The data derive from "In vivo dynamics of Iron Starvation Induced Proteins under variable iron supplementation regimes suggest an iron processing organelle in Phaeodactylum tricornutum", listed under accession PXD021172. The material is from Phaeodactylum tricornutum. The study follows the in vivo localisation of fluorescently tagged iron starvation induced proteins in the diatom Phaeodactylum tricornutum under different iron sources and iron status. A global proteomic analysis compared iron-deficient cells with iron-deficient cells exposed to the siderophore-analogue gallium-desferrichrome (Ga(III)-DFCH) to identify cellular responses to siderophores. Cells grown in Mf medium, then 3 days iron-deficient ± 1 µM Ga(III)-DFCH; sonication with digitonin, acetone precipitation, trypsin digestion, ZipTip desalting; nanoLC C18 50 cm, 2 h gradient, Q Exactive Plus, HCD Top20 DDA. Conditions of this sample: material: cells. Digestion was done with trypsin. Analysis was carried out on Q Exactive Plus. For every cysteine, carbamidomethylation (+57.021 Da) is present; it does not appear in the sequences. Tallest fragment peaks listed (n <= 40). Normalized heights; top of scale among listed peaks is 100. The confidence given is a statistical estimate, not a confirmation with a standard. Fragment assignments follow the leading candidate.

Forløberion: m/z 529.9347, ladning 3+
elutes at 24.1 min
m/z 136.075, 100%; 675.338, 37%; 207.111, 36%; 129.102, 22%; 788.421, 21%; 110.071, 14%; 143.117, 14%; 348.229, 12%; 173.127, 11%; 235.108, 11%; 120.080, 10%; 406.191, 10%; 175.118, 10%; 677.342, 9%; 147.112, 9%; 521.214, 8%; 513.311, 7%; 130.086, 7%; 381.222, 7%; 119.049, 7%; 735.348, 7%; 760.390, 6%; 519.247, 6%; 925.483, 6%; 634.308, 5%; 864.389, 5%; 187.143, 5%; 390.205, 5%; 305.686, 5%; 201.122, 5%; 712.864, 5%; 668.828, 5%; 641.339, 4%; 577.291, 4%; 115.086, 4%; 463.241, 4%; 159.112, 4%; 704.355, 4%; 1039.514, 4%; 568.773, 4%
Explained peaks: {"175.118": "y1 +R", "390.205": "y3 +QS", "519.247": "y4 +E", "675.338": "y6 +GV", "788.421": "y7 +L", "925.483": "y8 +H", "463.241": "y8^2+", "1039.514": "y9 +N", "577.291": "y10^2+ +N", "677.342": "y12^2+ +SI", "712.864": "y13^2+ +A", "235.108": "b2 +YA", "568.773": "y10-NH3^2+", "668.828": "y12-NH3^2+", "704.355": "y13-NH3^2+", "207.111": "a2", "173.127": "internal SI-CO", "201.122": "internal SI", "110.071": "Imm-H", "136.075": "Imm-Y"}
Potential peptides:
1. YASINNHLGVEQSR: 0.99
Modified residues: none
Elemental formula: C67H106N22O23
Calculated monoisotopic mass: 1586.7801 Da
Mass error: +1.4 ppm
Matched intensity: 65%
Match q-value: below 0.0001
From protein: Casein kinase I (PTTT1_LOCUS18465, A0A8J9X3Z2)
Precursor neutral mass: 1586.782 Da